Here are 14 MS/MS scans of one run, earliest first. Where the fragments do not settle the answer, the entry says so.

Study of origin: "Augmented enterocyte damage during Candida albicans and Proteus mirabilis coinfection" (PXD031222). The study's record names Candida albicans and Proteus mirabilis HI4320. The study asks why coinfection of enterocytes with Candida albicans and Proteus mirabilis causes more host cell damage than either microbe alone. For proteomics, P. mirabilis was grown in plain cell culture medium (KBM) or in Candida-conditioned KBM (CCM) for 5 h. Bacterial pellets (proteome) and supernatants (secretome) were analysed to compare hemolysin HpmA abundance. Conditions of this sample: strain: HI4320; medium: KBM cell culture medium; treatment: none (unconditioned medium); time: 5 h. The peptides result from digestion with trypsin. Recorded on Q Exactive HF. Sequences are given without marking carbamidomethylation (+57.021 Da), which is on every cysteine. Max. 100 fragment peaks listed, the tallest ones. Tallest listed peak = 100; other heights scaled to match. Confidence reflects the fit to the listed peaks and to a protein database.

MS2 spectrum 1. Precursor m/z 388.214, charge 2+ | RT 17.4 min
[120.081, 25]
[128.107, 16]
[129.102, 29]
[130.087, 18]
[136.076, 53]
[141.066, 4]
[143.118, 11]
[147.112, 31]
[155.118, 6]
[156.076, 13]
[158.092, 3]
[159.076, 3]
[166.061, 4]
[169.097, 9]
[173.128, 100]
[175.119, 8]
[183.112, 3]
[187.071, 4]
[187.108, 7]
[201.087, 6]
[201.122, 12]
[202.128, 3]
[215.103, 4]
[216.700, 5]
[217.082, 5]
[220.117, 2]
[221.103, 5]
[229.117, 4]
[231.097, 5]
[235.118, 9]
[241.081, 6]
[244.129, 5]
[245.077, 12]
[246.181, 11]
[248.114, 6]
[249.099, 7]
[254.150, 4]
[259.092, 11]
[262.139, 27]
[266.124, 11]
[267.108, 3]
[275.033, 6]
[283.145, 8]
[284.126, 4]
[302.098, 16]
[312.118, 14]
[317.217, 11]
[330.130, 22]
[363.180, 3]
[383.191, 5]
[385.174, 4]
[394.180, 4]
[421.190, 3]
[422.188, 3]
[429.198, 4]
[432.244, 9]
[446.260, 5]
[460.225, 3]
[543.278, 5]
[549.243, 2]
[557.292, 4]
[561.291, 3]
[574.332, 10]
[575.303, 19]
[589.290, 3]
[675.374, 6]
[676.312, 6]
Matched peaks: 147.112: y1 +K | 246.181: y2 +V | 317.217: y3 +A | 446.260: y4 +E | 575.303: y5 +E | 201.122: b2 +TV | 129.102: y1-18 | 130.087: y1-17 | 557.292: y5-18 | 183.112: b2-18 | 173.128: a2 | 312.118: internal EEA-18 | 330.130: internal EEA | 429.198: internal VEEA
Likeliest peptide: TVEEAVK [85%]
Explained intensity: 41%; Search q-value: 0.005; Species: Proteus mirabilis

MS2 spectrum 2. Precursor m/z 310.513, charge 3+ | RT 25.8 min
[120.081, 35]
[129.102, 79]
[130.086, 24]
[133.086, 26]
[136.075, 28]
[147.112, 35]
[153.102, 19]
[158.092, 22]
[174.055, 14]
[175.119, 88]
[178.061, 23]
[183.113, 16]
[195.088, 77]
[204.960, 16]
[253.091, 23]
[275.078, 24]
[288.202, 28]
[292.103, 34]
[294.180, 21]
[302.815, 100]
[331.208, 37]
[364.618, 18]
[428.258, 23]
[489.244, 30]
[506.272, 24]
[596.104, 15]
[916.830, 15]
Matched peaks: nothing assigned
Likeliest peptide: unknown

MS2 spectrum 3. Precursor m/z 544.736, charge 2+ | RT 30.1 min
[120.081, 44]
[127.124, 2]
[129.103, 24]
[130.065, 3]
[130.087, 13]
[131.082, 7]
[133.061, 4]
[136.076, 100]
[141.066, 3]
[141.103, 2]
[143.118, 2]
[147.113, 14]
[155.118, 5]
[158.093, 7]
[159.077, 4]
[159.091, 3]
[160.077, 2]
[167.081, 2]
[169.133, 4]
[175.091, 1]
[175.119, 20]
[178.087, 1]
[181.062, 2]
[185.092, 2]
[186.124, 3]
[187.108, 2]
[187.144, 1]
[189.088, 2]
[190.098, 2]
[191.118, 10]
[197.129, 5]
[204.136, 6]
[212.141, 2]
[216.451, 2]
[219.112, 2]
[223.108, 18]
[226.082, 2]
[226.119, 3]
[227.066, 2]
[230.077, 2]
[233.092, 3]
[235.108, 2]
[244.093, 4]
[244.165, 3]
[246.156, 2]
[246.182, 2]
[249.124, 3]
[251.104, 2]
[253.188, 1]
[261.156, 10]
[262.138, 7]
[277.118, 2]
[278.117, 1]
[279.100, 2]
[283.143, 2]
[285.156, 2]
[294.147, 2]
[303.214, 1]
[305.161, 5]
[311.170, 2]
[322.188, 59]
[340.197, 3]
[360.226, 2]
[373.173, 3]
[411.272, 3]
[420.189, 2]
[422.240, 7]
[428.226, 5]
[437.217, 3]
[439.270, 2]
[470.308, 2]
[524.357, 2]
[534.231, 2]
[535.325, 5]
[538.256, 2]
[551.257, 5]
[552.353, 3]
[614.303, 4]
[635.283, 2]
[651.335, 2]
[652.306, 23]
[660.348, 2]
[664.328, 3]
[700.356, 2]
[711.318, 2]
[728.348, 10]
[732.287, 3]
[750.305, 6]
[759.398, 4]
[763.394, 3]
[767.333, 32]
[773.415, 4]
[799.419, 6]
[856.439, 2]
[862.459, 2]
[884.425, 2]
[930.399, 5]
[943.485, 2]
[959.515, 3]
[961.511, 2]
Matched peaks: nothing assigned
Likeliest peptide: unassigned
Some peaks fit a peptide that may have been co-isolated: RAEAWNVGGK, 2+, precursor 544.29. Ions: 147.113: y1 | 204.136: y2 | 261.156: y3 | 360.226: y4 | 428.226: b4 | 614.303: b5 | 660.348: y6 | 728.348: b6

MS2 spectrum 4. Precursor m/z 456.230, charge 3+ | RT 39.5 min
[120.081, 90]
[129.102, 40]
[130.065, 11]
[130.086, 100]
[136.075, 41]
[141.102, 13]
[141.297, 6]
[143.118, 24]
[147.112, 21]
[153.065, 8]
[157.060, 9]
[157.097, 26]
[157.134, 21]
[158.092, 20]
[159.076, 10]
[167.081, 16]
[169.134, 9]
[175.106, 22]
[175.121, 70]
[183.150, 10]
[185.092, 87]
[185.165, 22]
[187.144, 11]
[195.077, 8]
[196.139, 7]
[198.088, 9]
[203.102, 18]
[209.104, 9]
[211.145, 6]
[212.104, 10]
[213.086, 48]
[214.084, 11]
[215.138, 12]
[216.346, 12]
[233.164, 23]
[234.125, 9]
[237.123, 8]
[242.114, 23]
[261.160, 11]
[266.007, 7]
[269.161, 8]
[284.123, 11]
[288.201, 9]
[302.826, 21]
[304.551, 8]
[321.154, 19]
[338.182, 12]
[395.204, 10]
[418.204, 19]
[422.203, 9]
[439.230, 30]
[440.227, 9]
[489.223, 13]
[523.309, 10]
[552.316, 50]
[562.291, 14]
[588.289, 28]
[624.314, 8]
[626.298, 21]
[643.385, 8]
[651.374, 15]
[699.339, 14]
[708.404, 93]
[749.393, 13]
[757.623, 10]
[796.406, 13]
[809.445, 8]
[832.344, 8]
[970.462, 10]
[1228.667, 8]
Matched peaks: nothing assigned
Likeliest peptide: unidentified

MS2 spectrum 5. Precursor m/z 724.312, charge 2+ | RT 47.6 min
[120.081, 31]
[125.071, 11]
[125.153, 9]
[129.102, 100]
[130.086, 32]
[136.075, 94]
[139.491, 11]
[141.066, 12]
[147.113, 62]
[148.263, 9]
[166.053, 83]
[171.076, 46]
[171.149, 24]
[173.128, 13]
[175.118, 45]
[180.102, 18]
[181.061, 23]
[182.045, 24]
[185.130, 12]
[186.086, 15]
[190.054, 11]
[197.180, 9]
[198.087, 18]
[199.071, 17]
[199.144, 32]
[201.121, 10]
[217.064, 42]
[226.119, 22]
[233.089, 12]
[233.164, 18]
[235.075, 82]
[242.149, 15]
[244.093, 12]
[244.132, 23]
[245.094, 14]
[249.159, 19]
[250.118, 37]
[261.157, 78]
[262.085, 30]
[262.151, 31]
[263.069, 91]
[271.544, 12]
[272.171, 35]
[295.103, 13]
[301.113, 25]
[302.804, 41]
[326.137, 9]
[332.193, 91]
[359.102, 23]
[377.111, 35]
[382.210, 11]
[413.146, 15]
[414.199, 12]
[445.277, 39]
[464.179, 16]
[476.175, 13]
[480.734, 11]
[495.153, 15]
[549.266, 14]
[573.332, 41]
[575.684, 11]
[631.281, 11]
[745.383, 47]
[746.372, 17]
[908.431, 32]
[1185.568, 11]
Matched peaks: nothing assigned
Likeliest peptide: unknown

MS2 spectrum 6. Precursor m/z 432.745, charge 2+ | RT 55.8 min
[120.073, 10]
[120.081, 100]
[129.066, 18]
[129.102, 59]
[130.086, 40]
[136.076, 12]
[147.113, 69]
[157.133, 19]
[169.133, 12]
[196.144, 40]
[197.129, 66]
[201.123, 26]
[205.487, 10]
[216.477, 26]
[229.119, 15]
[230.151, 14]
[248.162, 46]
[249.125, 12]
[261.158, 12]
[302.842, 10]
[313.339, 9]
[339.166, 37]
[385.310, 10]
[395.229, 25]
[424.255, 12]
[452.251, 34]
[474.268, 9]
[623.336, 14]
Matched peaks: 147.113: y1 +K | 248.162: y2 +T | 395.229: y3 +F | 623.336: y5 +DL | 129.102: y1-18 | 130.086: y1-17 | 230.151: y2-18 | 339.166: b3-18 | 452.251: b4-18 | 201.123: internal ID-28 | 229.119: internal ID | 249.125: internal FT | 261.158: internal LF | 120.081: imm. F
Likeliest peptide: QIDLFTK [80%]

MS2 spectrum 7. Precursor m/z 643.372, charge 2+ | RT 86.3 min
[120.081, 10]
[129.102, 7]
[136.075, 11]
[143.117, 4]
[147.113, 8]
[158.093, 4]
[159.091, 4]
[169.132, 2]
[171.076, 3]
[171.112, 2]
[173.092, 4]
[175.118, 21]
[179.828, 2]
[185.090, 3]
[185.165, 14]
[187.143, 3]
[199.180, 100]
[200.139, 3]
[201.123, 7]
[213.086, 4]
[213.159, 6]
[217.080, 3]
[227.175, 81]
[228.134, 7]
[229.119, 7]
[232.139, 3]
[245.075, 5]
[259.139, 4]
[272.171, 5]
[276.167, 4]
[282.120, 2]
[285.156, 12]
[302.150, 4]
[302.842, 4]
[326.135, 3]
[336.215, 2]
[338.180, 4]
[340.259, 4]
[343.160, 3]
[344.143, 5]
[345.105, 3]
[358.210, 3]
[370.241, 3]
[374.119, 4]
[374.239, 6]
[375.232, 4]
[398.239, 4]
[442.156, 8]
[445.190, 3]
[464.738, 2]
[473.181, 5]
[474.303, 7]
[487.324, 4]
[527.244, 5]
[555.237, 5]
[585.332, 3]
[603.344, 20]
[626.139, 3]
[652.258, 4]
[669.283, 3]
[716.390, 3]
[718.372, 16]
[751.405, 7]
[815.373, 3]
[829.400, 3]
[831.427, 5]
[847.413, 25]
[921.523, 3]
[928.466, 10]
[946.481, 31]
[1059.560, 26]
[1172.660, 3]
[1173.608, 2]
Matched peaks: nothing assigned
Likeliest peptide: none found

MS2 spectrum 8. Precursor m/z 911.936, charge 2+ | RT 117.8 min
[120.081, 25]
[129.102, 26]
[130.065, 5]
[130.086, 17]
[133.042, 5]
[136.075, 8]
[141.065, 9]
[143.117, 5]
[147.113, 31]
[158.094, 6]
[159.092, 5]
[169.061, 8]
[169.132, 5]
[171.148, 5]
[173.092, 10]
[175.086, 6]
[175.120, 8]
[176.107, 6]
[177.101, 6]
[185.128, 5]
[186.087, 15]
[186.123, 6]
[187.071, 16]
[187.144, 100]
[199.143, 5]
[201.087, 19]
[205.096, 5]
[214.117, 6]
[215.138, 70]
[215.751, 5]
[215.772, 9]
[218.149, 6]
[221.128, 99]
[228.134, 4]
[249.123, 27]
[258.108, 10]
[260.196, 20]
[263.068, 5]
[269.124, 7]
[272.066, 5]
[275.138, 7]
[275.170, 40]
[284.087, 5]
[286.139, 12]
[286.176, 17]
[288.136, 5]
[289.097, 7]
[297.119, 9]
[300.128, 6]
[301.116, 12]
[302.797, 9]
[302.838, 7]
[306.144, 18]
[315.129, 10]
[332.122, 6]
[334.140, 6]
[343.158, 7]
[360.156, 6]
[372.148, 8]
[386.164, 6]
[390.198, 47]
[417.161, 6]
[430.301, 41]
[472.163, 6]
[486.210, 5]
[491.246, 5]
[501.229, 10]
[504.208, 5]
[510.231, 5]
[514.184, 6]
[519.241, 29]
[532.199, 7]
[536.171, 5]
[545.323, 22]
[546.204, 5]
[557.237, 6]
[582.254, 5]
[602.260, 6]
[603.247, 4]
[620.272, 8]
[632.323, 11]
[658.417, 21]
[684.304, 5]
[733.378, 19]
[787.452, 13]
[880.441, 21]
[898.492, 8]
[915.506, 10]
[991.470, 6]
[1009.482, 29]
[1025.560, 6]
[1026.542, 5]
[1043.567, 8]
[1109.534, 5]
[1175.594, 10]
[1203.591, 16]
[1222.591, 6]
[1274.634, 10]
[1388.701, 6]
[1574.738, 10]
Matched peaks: nothing assigned
Likeliest peptide: no peptide assigned

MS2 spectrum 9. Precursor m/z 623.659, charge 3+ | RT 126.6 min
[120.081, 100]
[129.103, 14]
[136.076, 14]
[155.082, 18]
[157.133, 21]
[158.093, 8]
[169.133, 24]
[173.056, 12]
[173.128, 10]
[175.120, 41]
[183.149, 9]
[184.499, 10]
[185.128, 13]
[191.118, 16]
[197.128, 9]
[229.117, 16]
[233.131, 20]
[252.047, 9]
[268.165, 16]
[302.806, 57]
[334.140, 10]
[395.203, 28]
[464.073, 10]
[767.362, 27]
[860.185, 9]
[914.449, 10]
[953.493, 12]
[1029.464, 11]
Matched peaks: nothing assigned
Likeliest peptide: no reliable match

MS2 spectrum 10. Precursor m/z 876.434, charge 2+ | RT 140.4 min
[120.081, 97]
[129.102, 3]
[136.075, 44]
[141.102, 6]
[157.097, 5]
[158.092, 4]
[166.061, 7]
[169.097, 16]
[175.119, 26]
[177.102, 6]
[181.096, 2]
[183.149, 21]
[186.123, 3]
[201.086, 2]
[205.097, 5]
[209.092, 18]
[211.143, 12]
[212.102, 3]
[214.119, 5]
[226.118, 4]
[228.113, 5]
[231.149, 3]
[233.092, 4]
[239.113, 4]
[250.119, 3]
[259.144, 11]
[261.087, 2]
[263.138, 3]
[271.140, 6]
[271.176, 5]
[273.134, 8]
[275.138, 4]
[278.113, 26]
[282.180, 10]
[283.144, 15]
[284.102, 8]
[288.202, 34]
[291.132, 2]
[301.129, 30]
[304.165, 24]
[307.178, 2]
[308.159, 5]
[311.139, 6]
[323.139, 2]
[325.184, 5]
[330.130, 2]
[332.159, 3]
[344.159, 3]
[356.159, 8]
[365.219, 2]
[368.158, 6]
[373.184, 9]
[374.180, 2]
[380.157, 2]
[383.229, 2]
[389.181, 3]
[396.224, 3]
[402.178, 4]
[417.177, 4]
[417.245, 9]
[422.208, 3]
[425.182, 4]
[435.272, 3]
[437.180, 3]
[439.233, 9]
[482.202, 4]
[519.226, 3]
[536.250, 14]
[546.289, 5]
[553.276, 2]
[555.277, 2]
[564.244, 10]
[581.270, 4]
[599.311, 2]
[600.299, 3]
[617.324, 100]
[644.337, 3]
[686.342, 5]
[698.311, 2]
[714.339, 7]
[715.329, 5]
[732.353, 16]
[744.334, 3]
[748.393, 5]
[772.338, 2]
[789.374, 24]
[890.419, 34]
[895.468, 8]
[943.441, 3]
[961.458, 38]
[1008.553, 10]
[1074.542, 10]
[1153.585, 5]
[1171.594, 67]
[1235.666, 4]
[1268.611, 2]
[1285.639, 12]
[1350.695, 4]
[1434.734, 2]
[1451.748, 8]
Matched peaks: nothing assigned
Likeliest peptide: no peptide assigned
Some peaks fit a peptide that may have been co-isolated: YHTDNIIFSPEFLR, 2+, precursor 876.44. Ions: 175.119: y1 | 288.202: y2 | 301.129: b2 | 402.178: b3 | 435.272: y3 | 744.334: b6 | 748.393: y6 | 895.468: y7 | 1008.553: y8 | 1451.748: y12

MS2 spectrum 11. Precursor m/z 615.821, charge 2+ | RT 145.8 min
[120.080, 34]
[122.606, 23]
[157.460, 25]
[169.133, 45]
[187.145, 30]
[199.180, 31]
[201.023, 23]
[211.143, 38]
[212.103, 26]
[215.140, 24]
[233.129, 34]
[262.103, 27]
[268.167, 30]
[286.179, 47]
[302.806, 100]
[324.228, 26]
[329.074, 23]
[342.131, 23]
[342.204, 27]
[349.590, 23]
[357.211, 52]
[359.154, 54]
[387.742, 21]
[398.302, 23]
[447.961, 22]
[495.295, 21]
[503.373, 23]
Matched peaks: 262.103: y2 +NE | 359.154: y3 +P | 342.131: y3-17 | 120.080: imm. F
Likeliest peptide: SSINPLLFPNE [60%]

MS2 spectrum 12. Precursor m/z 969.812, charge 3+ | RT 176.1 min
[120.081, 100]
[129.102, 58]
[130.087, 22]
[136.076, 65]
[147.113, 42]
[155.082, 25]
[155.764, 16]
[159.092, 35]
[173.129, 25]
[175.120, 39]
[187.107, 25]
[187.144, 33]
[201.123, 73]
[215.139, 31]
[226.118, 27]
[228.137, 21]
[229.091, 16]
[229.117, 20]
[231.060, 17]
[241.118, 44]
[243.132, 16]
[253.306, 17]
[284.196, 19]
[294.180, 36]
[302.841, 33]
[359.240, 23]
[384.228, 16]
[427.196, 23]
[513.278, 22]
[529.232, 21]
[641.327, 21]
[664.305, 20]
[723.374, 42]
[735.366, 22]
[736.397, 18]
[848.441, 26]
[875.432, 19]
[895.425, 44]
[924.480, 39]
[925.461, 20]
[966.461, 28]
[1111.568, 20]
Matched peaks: nothing assigned
Likeliest peptide: none found

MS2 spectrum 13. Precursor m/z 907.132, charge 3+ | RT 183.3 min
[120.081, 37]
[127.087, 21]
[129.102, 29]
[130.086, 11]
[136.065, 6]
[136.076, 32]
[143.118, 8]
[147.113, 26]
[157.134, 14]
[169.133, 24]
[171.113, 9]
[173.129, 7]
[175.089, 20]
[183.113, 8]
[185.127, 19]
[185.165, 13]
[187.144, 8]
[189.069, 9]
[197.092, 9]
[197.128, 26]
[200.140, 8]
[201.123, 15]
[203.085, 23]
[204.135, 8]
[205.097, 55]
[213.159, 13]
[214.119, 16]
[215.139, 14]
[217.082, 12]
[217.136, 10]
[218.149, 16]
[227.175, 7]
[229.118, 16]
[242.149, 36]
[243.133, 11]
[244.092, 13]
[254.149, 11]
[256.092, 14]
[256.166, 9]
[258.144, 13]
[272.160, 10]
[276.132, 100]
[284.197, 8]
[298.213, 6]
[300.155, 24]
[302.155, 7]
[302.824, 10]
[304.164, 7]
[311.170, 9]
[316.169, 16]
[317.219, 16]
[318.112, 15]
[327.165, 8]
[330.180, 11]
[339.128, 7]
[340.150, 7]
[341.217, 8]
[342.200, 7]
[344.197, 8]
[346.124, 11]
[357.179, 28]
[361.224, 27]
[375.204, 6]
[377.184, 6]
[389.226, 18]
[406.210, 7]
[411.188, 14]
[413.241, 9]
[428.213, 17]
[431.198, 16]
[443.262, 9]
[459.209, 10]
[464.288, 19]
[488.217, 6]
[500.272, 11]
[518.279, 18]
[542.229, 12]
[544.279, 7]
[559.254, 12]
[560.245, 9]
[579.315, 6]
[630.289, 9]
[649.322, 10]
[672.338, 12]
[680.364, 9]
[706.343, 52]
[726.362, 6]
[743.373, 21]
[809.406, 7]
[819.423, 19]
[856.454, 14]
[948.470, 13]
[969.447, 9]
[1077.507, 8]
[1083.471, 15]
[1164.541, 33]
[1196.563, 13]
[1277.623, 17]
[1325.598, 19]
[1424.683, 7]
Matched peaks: nothing assigned
Likeliest peptide: none found
Some peaks fit a peptide that may have been co-isolated: FGALVELNCETDFVAK, 2+, precursor 906.95. Ions: 147.113: y1 | 205.097: b2 | 218.149: y2 | 276.132: b3 | 317.219: y3 | 464.288: y4 | 579.315: y5 | 680.364: y6 | 809.406: y7 | 1083.471: y9 | 1196.563: y10 | 1325.598: y11

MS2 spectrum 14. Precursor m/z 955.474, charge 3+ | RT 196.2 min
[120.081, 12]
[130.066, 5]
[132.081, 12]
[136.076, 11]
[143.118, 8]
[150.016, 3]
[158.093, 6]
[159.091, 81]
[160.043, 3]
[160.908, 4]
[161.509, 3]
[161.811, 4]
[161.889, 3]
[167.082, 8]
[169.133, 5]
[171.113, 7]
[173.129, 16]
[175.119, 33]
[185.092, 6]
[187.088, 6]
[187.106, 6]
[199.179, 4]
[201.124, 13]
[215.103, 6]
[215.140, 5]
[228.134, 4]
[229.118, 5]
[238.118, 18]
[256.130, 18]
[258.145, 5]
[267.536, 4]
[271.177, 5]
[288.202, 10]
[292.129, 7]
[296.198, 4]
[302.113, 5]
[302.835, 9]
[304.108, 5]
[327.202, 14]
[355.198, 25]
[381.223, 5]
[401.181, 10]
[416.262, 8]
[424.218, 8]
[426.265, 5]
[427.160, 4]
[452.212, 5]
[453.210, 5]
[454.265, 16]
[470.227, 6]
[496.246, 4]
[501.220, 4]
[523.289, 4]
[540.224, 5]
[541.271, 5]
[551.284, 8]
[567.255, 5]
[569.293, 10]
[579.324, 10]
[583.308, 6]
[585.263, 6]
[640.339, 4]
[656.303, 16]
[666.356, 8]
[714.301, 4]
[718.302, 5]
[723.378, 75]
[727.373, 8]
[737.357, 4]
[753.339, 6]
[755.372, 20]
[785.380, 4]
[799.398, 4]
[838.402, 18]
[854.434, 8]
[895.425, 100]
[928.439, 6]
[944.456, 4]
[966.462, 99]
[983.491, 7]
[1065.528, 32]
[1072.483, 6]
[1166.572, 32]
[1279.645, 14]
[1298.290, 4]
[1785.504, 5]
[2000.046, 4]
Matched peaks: nothing assigned
Likeliest peptide: none found